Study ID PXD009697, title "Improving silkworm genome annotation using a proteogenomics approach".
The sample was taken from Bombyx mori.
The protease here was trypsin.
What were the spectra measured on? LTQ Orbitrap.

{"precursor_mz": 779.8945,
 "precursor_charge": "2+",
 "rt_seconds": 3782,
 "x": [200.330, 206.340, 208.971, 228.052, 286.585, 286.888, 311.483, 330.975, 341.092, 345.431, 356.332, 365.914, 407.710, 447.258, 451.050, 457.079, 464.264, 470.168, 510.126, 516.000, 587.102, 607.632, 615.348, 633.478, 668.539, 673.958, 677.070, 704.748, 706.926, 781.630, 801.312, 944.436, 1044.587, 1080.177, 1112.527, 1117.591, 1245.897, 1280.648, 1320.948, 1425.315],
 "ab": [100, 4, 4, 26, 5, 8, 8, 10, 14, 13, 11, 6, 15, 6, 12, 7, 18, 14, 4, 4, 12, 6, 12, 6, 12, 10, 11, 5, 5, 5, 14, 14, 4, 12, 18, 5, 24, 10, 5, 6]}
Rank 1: GLYLPAPYEIYPY (0.75) or anything else (0.25)
Annotated peaks:
447.26  b4
615.35  b6
944.44  y7
1112.53  y9
1117.59  b10
1280.65  b11